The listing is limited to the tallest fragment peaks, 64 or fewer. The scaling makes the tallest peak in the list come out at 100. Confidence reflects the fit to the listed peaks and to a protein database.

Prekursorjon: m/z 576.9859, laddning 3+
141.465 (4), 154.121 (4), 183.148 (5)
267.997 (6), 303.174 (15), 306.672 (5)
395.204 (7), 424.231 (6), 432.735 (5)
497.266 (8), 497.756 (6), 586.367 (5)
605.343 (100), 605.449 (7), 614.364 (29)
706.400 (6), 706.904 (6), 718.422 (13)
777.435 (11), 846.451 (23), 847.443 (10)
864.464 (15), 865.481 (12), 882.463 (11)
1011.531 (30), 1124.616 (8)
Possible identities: {"RLTSGVYSFLPLGYR": 0.90}
Modifications: none; Chemical formula: C81H125N21O21; Mass error: -0.0 ppm; Share of listed intensity explained: 83%; Bonds covered: 6 of 14; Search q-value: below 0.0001; Source protein: Proline--tRNA ligase (proS, A0A0D8FWE4); Protein positions: 34-48; Measured neutral mass: 1727.936 Da; Order taken from the database: R1-V6, P11-L12, G13-R15
Peak annotations:
303.174: y5²⁺
395.204: y3
432.735: b8²⁺
497.266: b9-H2O²⁺
497.756: b9-NH3²⁺
586.367: a6
605.343: y5
614.364: b6
718.422: y6
777.435: b7
846.451: b8-H2O
847.443: b8-NH3
864.464: b8
865.481: y7
1011.531: b9
1124.616: b10

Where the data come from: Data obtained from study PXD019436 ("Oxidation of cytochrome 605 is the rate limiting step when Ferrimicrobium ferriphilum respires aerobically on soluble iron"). This one is from Ferrimicrobium acidiphilum DSM 19497. The digestion used trypsin. Spectra were acquired by HCD fragmentation; the instrument was Orbitrap Fusion.